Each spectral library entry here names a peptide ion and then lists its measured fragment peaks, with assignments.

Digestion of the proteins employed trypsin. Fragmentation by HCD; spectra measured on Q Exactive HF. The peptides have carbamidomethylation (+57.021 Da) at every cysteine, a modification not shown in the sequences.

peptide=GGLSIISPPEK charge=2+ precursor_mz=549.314
84.045  1 "immonium E-H2O" | 84.081  4 "immonium K-NH3" |
86.097  100 "immonium L/I" | 102.055  1 "immonium E" |
106.050  1 | 110.071  4 |
115.050  2 "b2" | 120.081  4 |
129.102  4 "y1-H2O" | 130.086  3 "y1-NH3" |
136.075  6 | 143.118  1 |
147.113  6 "y1" | 155.118  3 |
157.097  3 "int(SP-CO)" | 159.112  1 |
173.128  15 "int(LS-CO)" | 175.119  3 |
183.113  7 "int(LS-H2O)" | 185.092  4 "int(SP)" |
200.139  4 "a3" | 201.123  16 "int(LS)" |
202.083  1 | 215.140  1 |
227.102  1 "int(PE)" | 228.134  15 "b3" |
240.134  4 | 251.150  1 |
252.132  5 | 258.145  5 "y2-H2O" |
264.133  1 | 270.145  5 "y5-H2O++" |
276.155  1 "y2" | 287.171  3 "a4" |
296.196  6 | 297.155  31 "b4-H2O" |
297.189  1 | 314.204  1 |
315.166  16 "b4" | 324.155  5 "int(PPE)" |
342.165  10 | 365.218  7 |
373.208  15 "y3" | 382.243  9 |
383.230  4 "y7-H2O++" | 384.184  1 |
400.254  4 "a5" | 410.238  10 "b5-H2O" |
428.251  4 "b5" | 452.249  7 "y4-H2O" |
470.260  87 "y4" | 497.272  2 |
505.732  3 | 518.743  1 |
527.746  4 | 539.287  4 "y5-H2O" |
540.309  1 "parent-H2O++" | 557.292  41 "y5" |
652.369  1 "y6-H2O" | 670.376  39 "y6" |
670.504  2 | 783.462  17 "y7" |
852.477  1 "y8-H2O" | 870.490  24 "y8"
Assignment confidence: near certain, 99%